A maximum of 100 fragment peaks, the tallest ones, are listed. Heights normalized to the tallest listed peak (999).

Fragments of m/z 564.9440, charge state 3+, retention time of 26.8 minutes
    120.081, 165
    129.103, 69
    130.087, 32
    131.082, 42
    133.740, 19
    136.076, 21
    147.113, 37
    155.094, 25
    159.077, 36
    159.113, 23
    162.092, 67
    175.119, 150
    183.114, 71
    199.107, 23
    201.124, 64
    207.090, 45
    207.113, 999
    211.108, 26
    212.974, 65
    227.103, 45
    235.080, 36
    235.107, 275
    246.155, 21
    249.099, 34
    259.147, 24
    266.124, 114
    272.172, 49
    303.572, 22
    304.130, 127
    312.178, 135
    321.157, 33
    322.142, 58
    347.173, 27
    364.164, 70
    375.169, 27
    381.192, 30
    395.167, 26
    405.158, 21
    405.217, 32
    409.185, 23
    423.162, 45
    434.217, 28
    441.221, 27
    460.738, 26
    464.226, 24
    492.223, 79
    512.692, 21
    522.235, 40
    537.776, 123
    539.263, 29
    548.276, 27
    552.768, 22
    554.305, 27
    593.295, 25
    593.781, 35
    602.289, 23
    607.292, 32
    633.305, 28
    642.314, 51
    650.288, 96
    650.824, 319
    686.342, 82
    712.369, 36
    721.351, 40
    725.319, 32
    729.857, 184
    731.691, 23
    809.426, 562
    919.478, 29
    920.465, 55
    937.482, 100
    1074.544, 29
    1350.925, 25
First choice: SFSAPEHQPSALEHR
How sure: 99%
Close rivals: none in contention
Mods: none | Chemical formula: C73H109N23O24 | Matched intensity: 75% | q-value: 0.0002 | Measured neutral mass: 1691.810 Da | Cleavage: one end was not made by the enzyme | Order taken from the database: S1-F2, P5-E6, S10-A11
Fragment matches: 207.11: a2, 809.43: y7, 650.82: y11++, 235.11: b2, 729.86: y13++, 120.08: imm. F, 175.12: y1, 312.18: y2, 304.13: b3-H2O, 537.78: y9++, 266.12: internal HQ, 937.48: y8, 686.34: y12++, 492.22: internal PEHQ, 364.16: internal PEH, 322.14: b3, 920.47: y8-NH3, 642.31: y11-NH3++, 227.10: internal PE, 131.08: internal SA-CO, 721.35: y13-NH3++, 712.37: y6, 159.08: internal SA, 593.78: y10-NH3++, 405.22: y7++, 1074.54: y9, 919.48: y8-H2O, 375.17: b4-H2O, 554.31: y4, 441.22: y3, 395.17: internal EHQ, 593.30: y10-H2O++, 199.11: internal PE-CO

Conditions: Sample species: Bos taurus. Sample conditions: strain: German Holstein; material: kidney cortex and medulla; medium: total mixed ration, 15% crude protein. Digestion was done with trypsin. MS used: Q Exactive HF.